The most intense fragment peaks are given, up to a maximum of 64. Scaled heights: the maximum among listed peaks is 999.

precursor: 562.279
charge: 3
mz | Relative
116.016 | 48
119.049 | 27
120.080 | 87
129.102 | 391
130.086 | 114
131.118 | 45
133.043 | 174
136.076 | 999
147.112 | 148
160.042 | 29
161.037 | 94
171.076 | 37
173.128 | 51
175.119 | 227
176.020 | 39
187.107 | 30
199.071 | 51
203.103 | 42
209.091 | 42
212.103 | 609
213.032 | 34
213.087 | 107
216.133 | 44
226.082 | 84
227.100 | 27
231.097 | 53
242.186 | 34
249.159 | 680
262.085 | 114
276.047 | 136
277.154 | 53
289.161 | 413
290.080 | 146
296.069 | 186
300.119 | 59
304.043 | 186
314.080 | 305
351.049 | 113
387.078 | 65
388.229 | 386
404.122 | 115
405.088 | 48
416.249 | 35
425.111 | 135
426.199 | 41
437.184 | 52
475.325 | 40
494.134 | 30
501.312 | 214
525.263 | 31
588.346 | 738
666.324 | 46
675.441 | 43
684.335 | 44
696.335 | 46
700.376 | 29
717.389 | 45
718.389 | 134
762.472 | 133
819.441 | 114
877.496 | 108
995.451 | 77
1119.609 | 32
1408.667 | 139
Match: YIC[+57.0215]ENQDSISSKLK (prob. 99%)
Molecular formula: C71H117N19O26S; Calculated monoisotopic mass: 1683.8138 Da; Explained intensity: 37%; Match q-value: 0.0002; Protein match: Albumin (ALB, P02768); Species: Homo sapiens; Precursor neutral mass: 1683.815 Da; Order taken from the database: Y1-I2, N5-Q6, I9-S10, S11-L13
Fragment matches: {"147.112": "y(1)", "475.325": "y(4)", "675.441": "y(6)", "762.472": "y(7)", "877.496": "y(8)", "1119.609": "y(10)", "1408.667": "y(12)", "277.154": "b(2)", "437.184": "b(3)", "129.102": "y(1)-H2O", "130.086": "y(1)-NH3", "242.186": "y(2)-H2O", "696.335": "y(12)-NH3^2+", "249.159": "a(2)", "404.122": "C[+57.0215]EN internal", "416.249": "ISSK internal", "133.043": "immonium C(cam)", "136.076": "immonium Y"}

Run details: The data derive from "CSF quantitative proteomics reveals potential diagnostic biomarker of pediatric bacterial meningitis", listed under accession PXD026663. The sample analysed here came from Homo sapiens. Sample details: material: cerebrospinal fluid. The enzyme used for digestion was trypsin. The data come from Q Exactive. Where isotope peaks gave a fragment's charge, it was converted to its singly charged m/z.